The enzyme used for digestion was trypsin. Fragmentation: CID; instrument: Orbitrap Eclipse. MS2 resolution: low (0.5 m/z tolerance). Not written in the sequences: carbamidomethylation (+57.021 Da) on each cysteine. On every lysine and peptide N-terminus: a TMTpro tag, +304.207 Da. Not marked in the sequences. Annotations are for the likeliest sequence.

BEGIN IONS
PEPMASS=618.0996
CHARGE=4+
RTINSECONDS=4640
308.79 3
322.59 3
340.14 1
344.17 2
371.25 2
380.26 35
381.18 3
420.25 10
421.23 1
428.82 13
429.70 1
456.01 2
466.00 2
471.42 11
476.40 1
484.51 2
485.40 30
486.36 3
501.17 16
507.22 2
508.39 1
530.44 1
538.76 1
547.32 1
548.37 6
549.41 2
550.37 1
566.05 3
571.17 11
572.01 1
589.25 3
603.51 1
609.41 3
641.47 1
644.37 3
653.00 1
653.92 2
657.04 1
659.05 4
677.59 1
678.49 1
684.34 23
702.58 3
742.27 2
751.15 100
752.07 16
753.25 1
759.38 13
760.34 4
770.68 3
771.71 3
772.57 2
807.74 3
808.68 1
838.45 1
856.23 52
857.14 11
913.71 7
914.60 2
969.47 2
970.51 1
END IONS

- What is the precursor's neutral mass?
  Evaluating 4 × (m/z − 1.00728) gives 2468.369 Da.

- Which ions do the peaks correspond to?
  548.37: y2 +PK, 566.05: y7^2, 659.05: y8^2 +W, 702.58: y9^2 +S, 751.15: y10^2 +P, 501.17: y10^3, 807.74: y11^2 +L, 856.23: y12^2 +P, 571.17: y12^3, 684.34: y15^3 +SHD, 420.25: b1 +D, 507.22: b2 +S, 644.37: b3 +H, 322.59: b3^2, 759.38: b4 +D, 380.26: b4^2, 428.82: b5^2 +P, 969.47: b6 +L, 485.40: b6^2, 770.68: b11^2, 421.23: b1 isotope, 549.41: y2 isotope, 760.34: b4 isotope, 970.51: b6 isotope

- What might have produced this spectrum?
  DSHDPLPSWAELLRPK - very high

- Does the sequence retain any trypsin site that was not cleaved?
  Zero missed sites.

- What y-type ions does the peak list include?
  y2, y7, y8, y9, y10, y11, y12 and y15.